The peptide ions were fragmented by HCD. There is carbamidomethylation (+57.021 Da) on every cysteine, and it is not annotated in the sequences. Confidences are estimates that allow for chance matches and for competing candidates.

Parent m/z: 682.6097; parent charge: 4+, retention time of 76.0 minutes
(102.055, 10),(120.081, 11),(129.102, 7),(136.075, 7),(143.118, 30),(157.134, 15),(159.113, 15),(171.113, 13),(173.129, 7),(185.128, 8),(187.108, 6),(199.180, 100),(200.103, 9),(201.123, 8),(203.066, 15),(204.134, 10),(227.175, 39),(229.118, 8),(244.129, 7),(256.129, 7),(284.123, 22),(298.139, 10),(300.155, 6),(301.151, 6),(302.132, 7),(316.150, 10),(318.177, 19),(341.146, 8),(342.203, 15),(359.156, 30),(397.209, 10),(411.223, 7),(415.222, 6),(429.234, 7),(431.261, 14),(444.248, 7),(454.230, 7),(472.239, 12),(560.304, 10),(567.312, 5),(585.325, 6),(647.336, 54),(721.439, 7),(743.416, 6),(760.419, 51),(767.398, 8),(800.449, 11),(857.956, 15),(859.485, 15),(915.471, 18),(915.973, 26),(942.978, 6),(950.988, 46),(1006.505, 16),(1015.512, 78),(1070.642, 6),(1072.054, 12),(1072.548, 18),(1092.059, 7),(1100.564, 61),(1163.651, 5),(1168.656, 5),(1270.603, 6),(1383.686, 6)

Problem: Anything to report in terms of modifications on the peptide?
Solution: No modification to report.

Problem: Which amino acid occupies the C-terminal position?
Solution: Asparagine, i.e. N.

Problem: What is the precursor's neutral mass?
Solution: The calculation (m/z − 1.00728) × 4 returns 2726.410 Da.

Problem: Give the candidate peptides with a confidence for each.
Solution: {"ILDSVGIEADDDRLNKVISELNGKN": "98%"}

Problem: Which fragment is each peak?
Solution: 102.055 = imm(E), 143.118 = internal GI-CO, 159.113 = internal SV-CO, 171.113 = internal GI, 173.129 = internal IS-CO, 187.108 = internal SV, 199.180 = a2, 201.123 = internal IS, 203.066 = internal DS, 227.175 = b2, 229.118 = internal LD, 244.129 = y2-NH3, 284.123 = internal DSV-H2O, 298.139 = internal LDS-H2O, 300.155 = internal GIE, 301.151 = y3-NH3, 302.132 = internal DSV, 316.150 = internal LDS, 318.177 = y3, 342.203 = b3, 359.156 = internal DSVG, 411.223 = b4-H2O, 415.222 = internal LDSV, 429.234 = b4, 567.312 = b6-H2O, 585.325 = b6, 800.449 = y14²⁺, 857.956 = y15²⁺, 915.471 = y16²⁺, 915.973 = y16²⁺ iso1, 950.988 = y17²⁺, 1006.505 = y18-H2O²⁺, 1015.512 = y18²⁺, 1072.054 = y19²⁺, 1072.548 = y19²⁺ iso1, 1092.059 = b20²⁺, 1100.564 = y20²⁺

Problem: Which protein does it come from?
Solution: Large ribosomal subunit protein P2 (RPLP2, P05387), residues 26 to 50.

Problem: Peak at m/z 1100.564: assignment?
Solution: m/z 1100.564 corresponds to y20²⁺, i.e. the last 20 residues (GIEADDDRLNKVISELNGKN), charge 2+.

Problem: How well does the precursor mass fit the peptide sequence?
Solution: The computed m/z is 682.6094; the error is therefore +0.4 ppm.

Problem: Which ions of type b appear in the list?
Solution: b2, b3, b4, b6 and b20.